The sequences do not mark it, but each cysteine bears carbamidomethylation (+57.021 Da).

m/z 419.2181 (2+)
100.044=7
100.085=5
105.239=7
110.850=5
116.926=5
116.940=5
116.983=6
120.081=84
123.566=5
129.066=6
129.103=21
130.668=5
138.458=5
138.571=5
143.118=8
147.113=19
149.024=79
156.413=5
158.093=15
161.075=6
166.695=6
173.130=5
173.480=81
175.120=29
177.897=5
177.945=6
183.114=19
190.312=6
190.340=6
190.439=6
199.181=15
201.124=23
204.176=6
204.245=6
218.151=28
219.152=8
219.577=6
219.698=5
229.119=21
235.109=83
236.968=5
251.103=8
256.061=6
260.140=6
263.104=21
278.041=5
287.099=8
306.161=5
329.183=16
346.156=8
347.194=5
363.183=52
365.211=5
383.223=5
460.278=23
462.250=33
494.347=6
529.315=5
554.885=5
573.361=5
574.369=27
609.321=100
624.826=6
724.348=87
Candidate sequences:
1. IDFVGMR (prob. 99%)
Theoretical neutral mass: 836.4215 Da
Cleavages seen: 6 of 6
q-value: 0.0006
From protein: Protein-export membrane protein SecF (secF, Q72B21)
Location: 12-18
Taxon: Nitratidesulfovibrio vulgaris
Order not fixed by the main ion series: none
Matched peaks:
* 120.081 = imm(F)
* 158.093 = y1-NH3
* 175.120 = y1
* 201.124 = a2
* 229.119 = b2
* 235.109 = internal DF-CO
* 263.104 = internal DF
* 306.161 = y2
* 346.156 = y3-NH3
* 363.183 = y3
* 462.250 = y4
* 609.321 = y5
* 724.348 = y6

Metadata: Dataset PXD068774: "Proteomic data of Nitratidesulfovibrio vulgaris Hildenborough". Source organism: Nitratidesulfovibrio vulgaris str. Hildenborough. Cell pellets freeze-thaw lysed, deoxycholate, DTT/IAA, in-solution trypsin digestion, BSA spike, C18 ziptip desalting; nanoLC C18 120-min gradient, Orbitrap Fusion positive mode, CID MS2 in ion trap, label-free. The sample: strain: Hildenborough DSM 644; material: whole cell pellet; treatment: no sulfamethoxazole; dose: 0 µM; medium: hydrogen, acetate, sulfate; time: day 31, late stationary phase; extract: tryptic digest of crude extract. Digested with trypsin. Spectra were acquired by HCD fragmentation; the instrument was Orbitrap Fusion.